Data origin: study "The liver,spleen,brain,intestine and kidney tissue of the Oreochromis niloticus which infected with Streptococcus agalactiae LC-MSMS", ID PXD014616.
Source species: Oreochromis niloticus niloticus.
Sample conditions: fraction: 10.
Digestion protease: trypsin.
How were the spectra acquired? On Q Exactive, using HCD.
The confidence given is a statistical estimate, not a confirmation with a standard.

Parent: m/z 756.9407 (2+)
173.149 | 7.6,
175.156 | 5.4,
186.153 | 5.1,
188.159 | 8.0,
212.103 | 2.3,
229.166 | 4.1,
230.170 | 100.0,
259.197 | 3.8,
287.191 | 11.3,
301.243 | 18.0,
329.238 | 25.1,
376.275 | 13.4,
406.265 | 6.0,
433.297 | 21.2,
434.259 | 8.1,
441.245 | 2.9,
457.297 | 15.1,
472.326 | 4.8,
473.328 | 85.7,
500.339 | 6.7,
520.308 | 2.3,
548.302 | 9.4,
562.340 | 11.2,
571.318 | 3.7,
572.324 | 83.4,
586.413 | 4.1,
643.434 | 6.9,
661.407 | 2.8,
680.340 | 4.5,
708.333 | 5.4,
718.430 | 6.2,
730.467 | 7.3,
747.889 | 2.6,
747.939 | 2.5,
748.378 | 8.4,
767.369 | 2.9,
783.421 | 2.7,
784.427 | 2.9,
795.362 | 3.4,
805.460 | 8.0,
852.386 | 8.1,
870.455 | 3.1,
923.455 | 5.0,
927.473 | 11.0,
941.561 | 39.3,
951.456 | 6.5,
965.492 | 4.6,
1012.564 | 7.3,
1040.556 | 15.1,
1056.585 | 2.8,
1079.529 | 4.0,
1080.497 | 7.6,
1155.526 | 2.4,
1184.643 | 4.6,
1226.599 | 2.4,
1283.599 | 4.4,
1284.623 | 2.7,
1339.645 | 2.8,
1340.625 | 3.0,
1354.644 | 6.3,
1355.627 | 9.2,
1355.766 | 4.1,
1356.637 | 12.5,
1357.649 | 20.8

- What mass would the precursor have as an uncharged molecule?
  1511.867 Da, where the mass equals 2 times (m/z − 1.00728).

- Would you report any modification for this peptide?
  Yes. Reportable: a TMT 6/10/11-plex tag on the N-terminus and a TMT 6/10/11-plex tag on K10.

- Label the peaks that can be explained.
    212.10 int(PN)
  230.17 cleaved tag
  301.24 a1
  329.24 b1
  376.28 y1
  457.30 b2
  473.33 y2
  572.32 b3
  586.41 y3
  643.43 y4
  730.47 y5
  747.94 parent-H2O^2+
  783.42 b5
  870.46 b6
  927.47 b7
  941.56 y7
  1012.56 a8
  1040.56 b8
  1056.59 y8
  1184.64 y9

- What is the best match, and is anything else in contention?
  [+229.1629]-VQDPNSGLPK[+229.1629], confident
Likely interfering peptide: [+229.1629]-GFNC[+57.0215]SGVEGK[+229.1629] (2+, m/z 756.90): y2 433.30, b2 434.26, b3 548.30, y3 562.34, y4 661.41, b4 708.33, y5 718.43, b5 795.36, y6 805.46, b6 852.39, b7 951.46, y7 965.49, y8 1079.53, b8 1080.50, y9 1226.60